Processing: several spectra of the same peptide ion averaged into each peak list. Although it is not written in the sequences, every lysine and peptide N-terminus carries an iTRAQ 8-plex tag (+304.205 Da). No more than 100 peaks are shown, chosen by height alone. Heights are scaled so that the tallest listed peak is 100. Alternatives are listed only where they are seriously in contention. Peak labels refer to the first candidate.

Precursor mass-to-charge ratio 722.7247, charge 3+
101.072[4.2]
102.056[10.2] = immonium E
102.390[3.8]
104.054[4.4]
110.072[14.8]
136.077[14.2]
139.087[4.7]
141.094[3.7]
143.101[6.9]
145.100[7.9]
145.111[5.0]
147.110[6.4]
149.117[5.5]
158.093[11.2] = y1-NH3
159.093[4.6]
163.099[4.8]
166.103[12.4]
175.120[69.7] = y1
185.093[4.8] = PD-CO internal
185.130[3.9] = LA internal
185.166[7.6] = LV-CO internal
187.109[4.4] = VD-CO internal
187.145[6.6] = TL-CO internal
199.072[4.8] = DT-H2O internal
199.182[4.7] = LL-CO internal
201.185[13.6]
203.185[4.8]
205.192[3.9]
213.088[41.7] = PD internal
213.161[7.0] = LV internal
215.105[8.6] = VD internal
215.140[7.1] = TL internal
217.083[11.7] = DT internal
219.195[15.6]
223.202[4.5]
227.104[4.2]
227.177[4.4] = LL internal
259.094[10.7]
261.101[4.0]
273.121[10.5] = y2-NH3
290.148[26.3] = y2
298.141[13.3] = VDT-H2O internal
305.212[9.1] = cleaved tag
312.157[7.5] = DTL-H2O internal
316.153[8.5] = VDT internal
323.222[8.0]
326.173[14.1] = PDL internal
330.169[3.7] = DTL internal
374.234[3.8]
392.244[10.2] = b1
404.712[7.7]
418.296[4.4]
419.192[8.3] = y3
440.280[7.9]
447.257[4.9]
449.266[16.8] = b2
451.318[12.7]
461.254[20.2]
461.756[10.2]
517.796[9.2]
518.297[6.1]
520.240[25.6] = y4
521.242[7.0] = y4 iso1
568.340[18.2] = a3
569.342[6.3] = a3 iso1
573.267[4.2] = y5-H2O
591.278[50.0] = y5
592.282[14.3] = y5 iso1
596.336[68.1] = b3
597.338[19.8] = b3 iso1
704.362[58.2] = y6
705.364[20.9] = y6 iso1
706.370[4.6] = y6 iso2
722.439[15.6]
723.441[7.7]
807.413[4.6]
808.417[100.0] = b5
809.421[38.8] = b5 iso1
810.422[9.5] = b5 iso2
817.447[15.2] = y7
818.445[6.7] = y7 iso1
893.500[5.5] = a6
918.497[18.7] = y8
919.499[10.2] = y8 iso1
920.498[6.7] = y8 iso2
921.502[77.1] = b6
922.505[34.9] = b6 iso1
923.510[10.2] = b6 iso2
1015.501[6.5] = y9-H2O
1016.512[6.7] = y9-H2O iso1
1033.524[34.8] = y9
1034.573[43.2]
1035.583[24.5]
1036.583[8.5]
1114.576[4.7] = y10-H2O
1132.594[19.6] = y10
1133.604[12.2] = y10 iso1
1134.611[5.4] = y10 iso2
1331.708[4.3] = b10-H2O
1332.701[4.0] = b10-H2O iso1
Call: SGFPDLLVDTLLATEDR
ID confidence: 0.99
PTMs: only the fixed ones; Molecular formula: C89[13C]7H156N23[15N]O32; From protein: Penicillin-binding protein 1B (mrcB, P02919); Taxon: Escherichia coli

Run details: The sample was prepared from Escherichia coli. Peptide fragmentation: HCD.